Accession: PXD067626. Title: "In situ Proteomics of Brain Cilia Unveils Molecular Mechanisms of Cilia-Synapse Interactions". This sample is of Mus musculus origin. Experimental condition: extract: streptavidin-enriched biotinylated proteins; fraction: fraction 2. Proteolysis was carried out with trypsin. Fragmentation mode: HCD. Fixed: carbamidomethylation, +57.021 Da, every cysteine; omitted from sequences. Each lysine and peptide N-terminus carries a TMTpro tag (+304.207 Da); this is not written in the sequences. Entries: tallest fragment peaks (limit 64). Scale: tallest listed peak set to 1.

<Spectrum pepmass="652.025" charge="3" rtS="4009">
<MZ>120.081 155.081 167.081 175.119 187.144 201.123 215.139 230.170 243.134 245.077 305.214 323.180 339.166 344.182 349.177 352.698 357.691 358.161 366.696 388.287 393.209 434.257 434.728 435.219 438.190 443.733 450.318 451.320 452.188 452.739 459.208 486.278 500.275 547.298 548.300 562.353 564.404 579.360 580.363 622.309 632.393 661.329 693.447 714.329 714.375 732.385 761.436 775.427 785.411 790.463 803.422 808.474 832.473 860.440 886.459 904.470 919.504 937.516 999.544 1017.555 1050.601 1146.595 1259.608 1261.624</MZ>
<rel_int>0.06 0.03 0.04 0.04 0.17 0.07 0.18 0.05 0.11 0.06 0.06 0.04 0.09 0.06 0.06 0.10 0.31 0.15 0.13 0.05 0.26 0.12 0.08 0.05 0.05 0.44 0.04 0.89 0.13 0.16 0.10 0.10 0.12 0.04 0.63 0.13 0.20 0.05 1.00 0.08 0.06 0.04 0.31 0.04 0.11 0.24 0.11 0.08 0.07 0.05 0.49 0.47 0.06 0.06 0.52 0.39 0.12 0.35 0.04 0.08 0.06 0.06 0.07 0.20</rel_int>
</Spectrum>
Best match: ENPSATLEDLEK
Estimated confidence: 99%
Intensity explained: 69%
Bonds covered: 10 of 11
Interpreted peaks:
187.144 → internal TL-CO
215.139 → internal TL
243.134 → internal LE
245.077 → internal ED
305.214 → tag ion
344.182 → internal TLE
358.161 → internal LED
434.257 → b1
451.320 → y1
459.208 → internal TLED
548.300 → b2
562.353 → y2-H2O
580.363 → y2
693.447 → y3
714.375 → b4-H2O
732.385 → b4
775.427 → a5
785.411 → b5-H2O
790.463 → y4-H2O
803.422 → b5
808.474 → y4
886.459 → b6-H2O
904.470 → b6
919.504 → y5-H2O
937.516 → y5
999.544 → b7-H2O
1017.555 → b7
1050.601 → y6
1146.595 → b8
1261.624 → b9